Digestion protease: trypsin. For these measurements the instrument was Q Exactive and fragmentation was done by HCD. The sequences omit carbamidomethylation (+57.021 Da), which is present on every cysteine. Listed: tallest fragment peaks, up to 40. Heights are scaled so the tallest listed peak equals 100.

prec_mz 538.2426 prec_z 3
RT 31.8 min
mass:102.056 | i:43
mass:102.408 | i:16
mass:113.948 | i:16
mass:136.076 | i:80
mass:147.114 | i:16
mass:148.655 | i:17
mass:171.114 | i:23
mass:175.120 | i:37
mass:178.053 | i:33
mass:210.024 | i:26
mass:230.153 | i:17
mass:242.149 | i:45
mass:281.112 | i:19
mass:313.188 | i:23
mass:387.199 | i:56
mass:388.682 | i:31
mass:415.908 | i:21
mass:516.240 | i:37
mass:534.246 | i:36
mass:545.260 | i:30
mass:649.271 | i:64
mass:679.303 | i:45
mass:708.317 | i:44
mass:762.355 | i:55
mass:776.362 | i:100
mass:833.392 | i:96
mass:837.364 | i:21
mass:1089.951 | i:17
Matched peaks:
m/z 175.120: y1 +R
m/z 387.199: y3 +PD
m/z 516.240: y4 +E
m/z 679.303: y5 +Y
m/z 776.362: y6 +P
m/z 388.682: y6^2
m/z 545.260: b5
m/z 708.317: b6 +Y
m/z 837.364: b7 +E
m/z 230.153: a2
m/z 102.056: imm E
m/z 136.076: imm Y
Putative peptide: KEASEYEPYEPDR (prob. 0.99)
Precursor mass error: +0.4 ppm; Matched intensity: 51%; Residues the ladder does not order: K1-E5, P11-D12